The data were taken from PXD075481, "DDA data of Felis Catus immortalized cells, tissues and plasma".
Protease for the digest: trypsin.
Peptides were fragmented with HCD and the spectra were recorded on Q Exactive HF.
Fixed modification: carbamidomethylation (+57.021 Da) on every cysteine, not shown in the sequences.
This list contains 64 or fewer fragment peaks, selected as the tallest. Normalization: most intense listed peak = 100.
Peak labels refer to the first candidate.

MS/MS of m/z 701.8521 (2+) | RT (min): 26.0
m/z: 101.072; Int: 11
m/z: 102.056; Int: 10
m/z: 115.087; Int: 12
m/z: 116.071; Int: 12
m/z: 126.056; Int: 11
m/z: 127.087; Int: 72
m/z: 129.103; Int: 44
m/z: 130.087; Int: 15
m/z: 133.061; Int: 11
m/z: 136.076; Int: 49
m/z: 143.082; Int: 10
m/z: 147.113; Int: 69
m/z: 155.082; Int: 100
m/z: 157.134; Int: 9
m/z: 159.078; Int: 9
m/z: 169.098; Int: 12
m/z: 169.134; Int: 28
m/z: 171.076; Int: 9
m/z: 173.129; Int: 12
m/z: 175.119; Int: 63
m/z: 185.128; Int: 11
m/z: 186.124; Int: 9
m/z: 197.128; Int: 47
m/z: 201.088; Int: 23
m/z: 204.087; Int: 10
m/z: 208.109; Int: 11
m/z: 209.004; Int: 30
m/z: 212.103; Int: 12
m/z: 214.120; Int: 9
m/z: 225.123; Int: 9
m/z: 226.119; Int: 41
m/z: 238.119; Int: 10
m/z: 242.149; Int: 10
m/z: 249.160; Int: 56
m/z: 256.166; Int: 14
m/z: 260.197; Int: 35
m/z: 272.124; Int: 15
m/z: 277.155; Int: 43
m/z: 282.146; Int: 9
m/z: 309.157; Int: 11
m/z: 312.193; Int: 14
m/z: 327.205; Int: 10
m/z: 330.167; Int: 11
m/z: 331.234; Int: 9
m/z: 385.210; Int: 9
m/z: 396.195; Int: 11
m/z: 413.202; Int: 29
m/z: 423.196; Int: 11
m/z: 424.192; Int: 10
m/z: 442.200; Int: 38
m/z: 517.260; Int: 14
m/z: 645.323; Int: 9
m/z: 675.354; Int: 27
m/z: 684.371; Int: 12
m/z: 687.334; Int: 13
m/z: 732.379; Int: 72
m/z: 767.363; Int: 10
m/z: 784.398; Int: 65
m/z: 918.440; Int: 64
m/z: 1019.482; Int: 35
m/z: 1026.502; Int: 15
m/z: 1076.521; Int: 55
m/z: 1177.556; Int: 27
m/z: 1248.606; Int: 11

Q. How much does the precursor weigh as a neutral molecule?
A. Multiplying (m/z − 1.00728) by 2 gives a neutral mass of 1401.690 Da.

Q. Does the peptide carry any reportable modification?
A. No modifications to list.

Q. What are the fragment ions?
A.
| m/z | ion |
|---|---|
| 102.06 | immonium E |
| 127.09 | a2+ |
| 155.08 | b2+ |
| 175.12 | y1+ |
| 208.11 | b3-H2O+ |
| 212.10 | int GPG |
| 226.12 | b3+ |
| 309.16 | b4-H2O+ |
| 675.35 | y7+ |
| 732.38 | y8+ |
| 918.44 | y10+ |
| 1019.48 | y11+ |
| 1076.52 | y12+ |
| 1177.56 | y13+ |
| 1248.61 | y14+ |

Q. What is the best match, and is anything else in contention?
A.
1. GPATGTGEGPGGAFAR [probable, 90%]

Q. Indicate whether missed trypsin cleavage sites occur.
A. No missed sites.

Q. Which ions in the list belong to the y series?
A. y1, y7, y8, y10, y11, y12, y13 and y14.